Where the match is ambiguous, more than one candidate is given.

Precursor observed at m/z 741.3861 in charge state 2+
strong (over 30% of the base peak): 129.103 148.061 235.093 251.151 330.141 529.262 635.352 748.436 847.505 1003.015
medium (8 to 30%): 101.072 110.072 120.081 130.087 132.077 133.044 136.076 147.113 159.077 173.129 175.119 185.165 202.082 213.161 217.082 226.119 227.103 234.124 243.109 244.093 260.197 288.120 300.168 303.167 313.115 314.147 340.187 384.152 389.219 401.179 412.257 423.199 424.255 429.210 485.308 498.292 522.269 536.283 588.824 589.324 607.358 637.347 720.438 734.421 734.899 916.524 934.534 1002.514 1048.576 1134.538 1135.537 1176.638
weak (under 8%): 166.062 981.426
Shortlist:
#1 LHGDLVIVSNQASE: 99%
Chemical formula: C63H104N18O23 | Calculated monoisotopic mass: 1480.7522 Da | Error: +3.7 ppm | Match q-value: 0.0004 | Protein: Major antigen-like (LOC116302485, A0A6P8ILG1) | Residues: 2018-2031 | Measured neutral mass: 1480.758 Da | Cleavage: one end was not made by the enzyme | Order not shown by the fragments: L1-H2, G3-D4
Peak assignments: 148.06: y(1), 235.09: y(2), 251.15: b(2), 423.20: b(4), 536.28: b(5), 635.35: b(6), 748.44: b(7), 847.51: b(8), 424.26: b(8)^2, 934.53: b(9), 1048.58: b(10), 1176.64: b(11), 588.82: b(11)^2, 217.08: y(2)-H2O, 288.12: y(3)-H2O, 916.52: b(9)-H2O, 607.36: a(6), 720.44: a(7), 159.08: internal AS, 185.17: internal LV-CO, 202.08: internal SN, 213.16: internal LV, 243.11: internal NQ, 314.15: internal NQA, 330.14: internal SNQ, 401.18: internal SNQA, 429.21: internal VSNQ, 101.07: Imm-Q, 110.07: Imm-H

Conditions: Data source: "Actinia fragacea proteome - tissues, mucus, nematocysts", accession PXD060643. Taxonomy: Actinia fragacea. Proteome survey of the sea anemone Actinia fragacea, comparing the venomous nematocyst extract with four tissues (acrorhagi, tentacles, mesenteric filaments, column) and mucus secretion. Nematocysts were isolated from pooled tentacles of specimen batches, and tissues and mucus were dissected from three specimens, to catalogue toxins, antimicrobial peptides and other bioactive proteins. Experimental condition: extract: SDT buffer protein extract, trypsin digest. The digest was prepared with trypsin. Instrument: Q Exactive HF; fragmentation: HCD.